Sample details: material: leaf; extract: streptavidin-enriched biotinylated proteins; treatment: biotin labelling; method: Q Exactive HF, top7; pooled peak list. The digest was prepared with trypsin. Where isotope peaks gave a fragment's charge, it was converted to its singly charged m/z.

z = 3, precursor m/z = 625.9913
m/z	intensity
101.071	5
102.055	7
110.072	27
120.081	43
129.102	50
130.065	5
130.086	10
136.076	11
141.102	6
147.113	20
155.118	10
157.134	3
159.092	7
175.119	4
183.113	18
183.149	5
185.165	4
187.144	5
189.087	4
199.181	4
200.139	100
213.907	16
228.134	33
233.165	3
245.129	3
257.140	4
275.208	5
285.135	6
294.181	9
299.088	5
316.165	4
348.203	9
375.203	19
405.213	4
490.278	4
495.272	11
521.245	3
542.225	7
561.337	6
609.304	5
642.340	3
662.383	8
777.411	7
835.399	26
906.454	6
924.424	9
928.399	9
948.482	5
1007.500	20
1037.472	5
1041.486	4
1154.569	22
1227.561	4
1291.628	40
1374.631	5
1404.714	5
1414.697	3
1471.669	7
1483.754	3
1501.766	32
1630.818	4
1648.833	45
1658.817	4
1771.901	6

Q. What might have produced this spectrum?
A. NLFPIHFTEDTSAQKK (prob. 99%)

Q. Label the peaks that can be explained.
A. 101.071: imm Q, 102.055: imm E, 110.072: imm H, 120.081: imm F, 129.102: y1-H2O, 130.086: y1-NH3, 147.113: y1, 189.087: int(TS), 200.139: a2, 228.134: b2, 245.129: int(FP), 257.140: int(HF-CO), 275.208: y2, 285.135: int(HF), 348.203: int(PIH), 375.203: b3, 495.272: int(FPIH), 561.337: y5, 662.383: y6, 777.411: y7, 906.454: y8, 1007.500: y9, 1154.569: y10, 1291.628: y11, 1404.714: y12, 1483.754: y13-H2O, 1501.766: y13, 1630.818: y14-H2O, 1648.833: y14

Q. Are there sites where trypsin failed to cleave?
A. The sequence shows 1: after K15.

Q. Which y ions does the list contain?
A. y1, y2, y5, y6, y7, y8, y9, y10, y11, y12, y13 and y14.

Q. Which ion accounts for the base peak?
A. The identity of the m/z 200.139 peak is a2: the first 2 residues (NL), charge 1+, minus CO.